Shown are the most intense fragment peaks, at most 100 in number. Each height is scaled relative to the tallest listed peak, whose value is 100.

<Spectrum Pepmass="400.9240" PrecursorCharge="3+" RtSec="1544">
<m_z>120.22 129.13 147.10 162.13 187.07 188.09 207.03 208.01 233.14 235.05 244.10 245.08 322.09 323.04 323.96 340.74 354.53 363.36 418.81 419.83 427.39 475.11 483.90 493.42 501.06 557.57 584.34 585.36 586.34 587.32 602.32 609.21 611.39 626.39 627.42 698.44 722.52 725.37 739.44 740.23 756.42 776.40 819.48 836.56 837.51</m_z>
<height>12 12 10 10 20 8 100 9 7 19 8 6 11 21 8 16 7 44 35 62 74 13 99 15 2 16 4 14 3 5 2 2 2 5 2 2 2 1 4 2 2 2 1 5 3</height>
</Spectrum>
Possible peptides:
* SFLPLLRRAK (confidence 99%)
Mods: none
Calculated monoisotopic mass: 1199.7503 Da
Precursor error: -0.1 ppm
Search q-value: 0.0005
Source protein: D-beta-hydroxybutyrate dehydrogenase, mitochondrial (Bdh1, Q80XN0)
Protein positions: 178-187
Species: Mus musculus
Precursor neutral mass: 1199.750 Da
Residues the ladder does not order: L6-A9
Matched peaks: 120.22 -> Imm-F, 129.13 -> y1-H2O, 147.10 -> y1, 207.03 -> a2, 235.05 -> b2, 322.09 -> y5++, 427.39 -> y7++, 483.90 -> y8++, 557.57 -> y9++, 626.39 -> y5-NH3, 627.42 -> y5-NH3 iso1, 739.44 -> y6-NH3, 756.42 -> y6, 836.56 -> y7-NH3

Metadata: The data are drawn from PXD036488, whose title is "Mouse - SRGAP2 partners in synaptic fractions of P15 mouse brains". Organism of origin: Mus musculus. Experimental condition: strain: Swiss; material: brain synaptic membrane fraction; time: postnatal day 15; extract: co-immunoprecipitation, on-bead tryptic digest. Protease used: trypsin. Spectra from Orbitrap Fusion, fragmentation method HCD. Expect fragment mass errors of up to 0.5 m/z.